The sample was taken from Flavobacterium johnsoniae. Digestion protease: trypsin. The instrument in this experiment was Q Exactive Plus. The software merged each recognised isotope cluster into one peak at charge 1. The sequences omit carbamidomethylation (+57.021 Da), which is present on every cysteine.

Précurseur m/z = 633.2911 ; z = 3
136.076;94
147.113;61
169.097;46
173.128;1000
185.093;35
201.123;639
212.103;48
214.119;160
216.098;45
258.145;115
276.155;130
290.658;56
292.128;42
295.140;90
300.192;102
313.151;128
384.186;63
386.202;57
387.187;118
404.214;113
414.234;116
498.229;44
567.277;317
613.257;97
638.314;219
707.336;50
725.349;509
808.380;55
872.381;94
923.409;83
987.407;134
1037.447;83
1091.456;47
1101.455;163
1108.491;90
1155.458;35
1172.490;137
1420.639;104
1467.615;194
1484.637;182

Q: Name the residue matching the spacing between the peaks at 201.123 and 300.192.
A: They sit 99.069 apart, and that matches valine (V) (residue mass 99.068).

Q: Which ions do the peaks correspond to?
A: y1 +K (147.113) | y2 +E (276.155) | y3 +Q (404.214) | y4 +Y (567.277) | y5 +A (638.314) | y6 +S (725.349) | y7 +M(+15.99) (872.381) | y8 +D (987.407) | y9 +N (1101.455) | y10 +A (1172.490) | y13 +PSQ (1484.637) | b2 +TV (201.123) | b3 +V (300.192) | b4 +N (414.234) | y2-H2O (258.145) | y3-H2O (386.202) | y3-NH3 (387.187) | y6-H2O (707.336) | y7-CH4SO (808.380) | y8-CH4SO (923.409) | y9-CH4SO (1037.447) | y10-CH4SO (1108.491) | y10-NH3 (1155.458) | y13-CH4SO (1420.639) | y13-NH3 (1467.615) | a2 (173.128) | int. PS (185.093) | int. NP (212.103) | int. VN (214.119) | int. SQ (216.098) | int. YQ (292.128) | int. PSQ-H2O (295.140) | int. PSQ (313.151) | int. PSQA (384.186) | int. PSQAN (498.229) | int. PSQAND (613.257) | Imm-Y (136.076)

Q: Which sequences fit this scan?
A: TVVNPSQANDM(+15.99)SAYQEK (near certain, 99%)

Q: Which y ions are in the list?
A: y1, y2, y3, y4, y5, y6, y7, y8, y9, y10 and y13.

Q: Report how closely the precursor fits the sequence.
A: The theoretical value, m/z 633.2914, yields a relative error of -0.5 ppm.

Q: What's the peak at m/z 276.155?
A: The signal at m/z 276.155 corresponds to y2, namely the last 2 residues (EK), charge 1+.

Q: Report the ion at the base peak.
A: m/z 173.128 = a2; the first 2 residues (TV), charge 1+, minus CO.